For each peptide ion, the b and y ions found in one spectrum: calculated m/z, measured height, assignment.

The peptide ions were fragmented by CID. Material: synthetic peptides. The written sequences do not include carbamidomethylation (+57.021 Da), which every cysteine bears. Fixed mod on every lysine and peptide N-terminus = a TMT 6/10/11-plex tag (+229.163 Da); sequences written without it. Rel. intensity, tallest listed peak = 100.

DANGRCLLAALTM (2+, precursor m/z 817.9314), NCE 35
345.197	10 "b1"
416.234	4 "b2"
435.227	1 "y4"
452.219	3 "b6++"
506.264	2 "y5"
508.761	6 "b7++"
530.277	4 "b3"
565.303	13 "b8++"
587.299	6 "b4"
600.821	47 "b9++"
610.318	1 "y11++"
636.340	100 "b10++"
692.882	97 "b11++"
743.400	84 "b5"
892.463	2 "y8"
1016.514	3 "b7"
1048.564	1 "y9"
1105.586	3 "y10"
1129.599	8 "b8"
1200.636	7 "b9"
1219.629	4 "y11"
1271.673	7 "b10"
1290.666	16 "y12"
1384.757	7 "b11"

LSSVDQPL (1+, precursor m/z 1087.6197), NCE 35
343.254	2 "b1"
430.286	2 "b2"
517.318	4 "b3"
616.387	8 "b4"
731.414	57 "b5"
745.373	2 "y7"
859.472	46 "b6"
956.525	100 "b7"

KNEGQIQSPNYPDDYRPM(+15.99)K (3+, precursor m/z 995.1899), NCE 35
470.268	100 "y5++"
508.300	11 "b5++"
527.781	56 "y6++"
587.428	11 "b1"
628.872	22 "b7++"
633.821	11 "y8++"
672.388	22 "b8++"
777.936	11 "b10++"
820.901	33 "y11++"
830.514	22 "b3"
859.467	22 "b11++"
864.417	22 "y12++"
887.535	22 "b4"
939.528	22 "y5"
965.507	22 "b13++"
1015.594	11 "b5"
1023.021	11 "b14++"
1077.528	22 "y16++"
1128.678	22 "b6"
1182.603	22 "b16++"
1256.736	22 "b7"
1266.635	22 "y8"
1343.768	33 "b8"
1930.007	22 "b13"

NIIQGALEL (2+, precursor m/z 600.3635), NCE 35
261.145	15 "y2"
374.229	22 "y3"
457.297	7 "b2"
502.287	11 "y5"
570.381	41 "b3"
630.346	26 "y6"
698.440	33 "b4"
755.461	7 "b5"
826.498	100 "b6"
939.582	70 "b7"
1068.625	4 "b8"